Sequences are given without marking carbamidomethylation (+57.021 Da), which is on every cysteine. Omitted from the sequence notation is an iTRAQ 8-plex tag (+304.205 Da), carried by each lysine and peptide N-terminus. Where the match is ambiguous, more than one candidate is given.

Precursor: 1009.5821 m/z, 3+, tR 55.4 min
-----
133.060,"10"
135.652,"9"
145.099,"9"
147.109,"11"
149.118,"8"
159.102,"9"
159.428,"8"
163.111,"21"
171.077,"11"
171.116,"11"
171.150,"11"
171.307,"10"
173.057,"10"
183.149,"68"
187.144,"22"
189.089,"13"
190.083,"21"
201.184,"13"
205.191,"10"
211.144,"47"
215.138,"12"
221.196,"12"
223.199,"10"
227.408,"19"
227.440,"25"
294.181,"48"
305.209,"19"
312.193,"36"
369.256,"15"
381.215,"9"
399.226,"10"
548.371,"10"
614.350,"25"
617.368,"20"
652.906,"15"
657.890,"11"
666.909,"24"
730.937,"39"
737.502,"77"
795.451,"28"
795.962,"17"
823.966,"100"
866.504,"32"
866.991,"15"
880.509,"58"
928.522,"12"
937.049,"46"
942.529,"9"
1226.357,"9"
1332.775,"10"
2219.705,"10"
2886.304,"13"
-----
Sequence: KPTGGPSVQEGLLPISTAAPLTLGN (90%)
Mass error: -0.9 ppm; Cleavages seen: 11 of 24; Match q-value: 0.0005; Protein: Major vault protein (MVP, A0A452DVK6); Organism: Capra hircus; Measured neutral mass: 3025.724 Da; Specificity: one end was not made by the enzyme; Stretches of unproven order: P2-S7, P14-A19, P20-L23
Explained peaks:
  133.060 y(1)
  173.057 y(2)-NH3
  183.149 int. LP-CO
  187.144 int. LT-CO
  190.083 y(2)
  211.144 int. LP
  215.138 int. LT
  294.181 int. PLT-H2O
  305.209 tag ion
  312.193 int. PLT
  369.256 b(1)(2+)
  614.350 y(6)
  617.368 b(7)(2+)
  657.890 b(8)-H2O(2+)
  666.909 b(8)(2+)
  730.937 b(9)(2+)
  737.502 b(1)
  795.451 b(10)(2+)
  823.966 b(11)(2+)
  880.509 b(12)(2+)
  937.049 b(13)(2+)

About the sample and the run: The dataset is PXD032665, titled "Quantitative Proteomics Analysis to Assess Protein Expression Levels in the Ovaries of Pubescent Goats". Taxon: Capra hircus. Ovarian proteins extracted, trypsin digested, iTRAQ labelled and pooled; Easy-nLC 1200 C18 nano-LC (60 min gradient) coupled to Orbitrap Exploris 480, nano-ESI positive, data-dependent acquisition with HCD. Conditions of this sample: strain: Anhui white goat; material: ovary; itraq mix: prepubertal and pubertal ovaries. Protease for the digest: trypsin.